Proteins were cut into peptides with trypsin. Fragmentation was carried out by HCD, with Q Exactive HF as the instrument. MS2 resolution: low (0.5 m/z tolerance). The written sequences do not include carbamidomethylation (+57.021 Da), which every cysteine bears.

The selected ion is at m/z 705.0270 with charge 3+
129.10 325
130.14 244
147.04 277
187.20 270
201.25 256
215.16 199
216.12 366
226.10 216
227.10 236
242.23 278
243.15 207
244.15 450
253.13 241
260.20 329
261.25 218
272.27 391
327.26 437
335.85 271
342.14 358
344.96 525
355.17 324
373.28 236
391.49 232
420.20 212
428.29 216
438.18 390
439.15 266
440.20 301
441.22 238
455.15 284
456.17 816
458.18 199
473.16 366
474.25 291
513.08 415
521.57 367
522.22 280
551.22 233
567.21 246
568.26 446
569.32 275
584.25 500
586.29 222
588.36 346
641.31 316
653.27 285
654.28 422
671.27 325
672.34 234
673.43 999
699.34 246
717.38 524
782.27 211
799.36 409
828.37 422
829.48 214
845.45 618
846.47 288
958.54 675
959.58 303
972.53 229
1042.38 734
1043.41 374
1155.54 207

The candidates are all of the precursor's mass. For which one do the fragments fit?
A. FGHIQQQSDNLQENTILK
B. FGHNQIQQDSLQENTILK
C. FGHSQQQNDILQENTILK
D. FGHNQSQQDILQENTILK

FGHNQSQQDILQENTILK, listed as D.

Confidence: very strong
Fragment ions: [(147.04, "y1"), (260.20, "y2"), (373.28, "y3"), (588.36, "y5"), (717.38, "y6"), (845.45, "y7"), (958.54, "y8"), (342.14, "b3"), (456.17, "b4"), (584.25, "b5"), (671.27, "b6"), (799.36, "b7"), (1042.38, "b9"), (521.57, "b9^2"), (1155.54, "b10"), (129.10, "y1-H2O"), (242.23, "y2-H2O"), (355.17, "y3-H2O"), (438.18, "b4-H2O"), (567.21, "b5-NH3"), (653.27, "b6-H2O"), (654.28, "b6-NH3"), (782.27, "b7-NH3"), (187.20, "y3^2 or b2-H2O"), (846.47, "y7 iso1"), (959.58, "y8 iso1"), (1043.41, "b9 iso1")]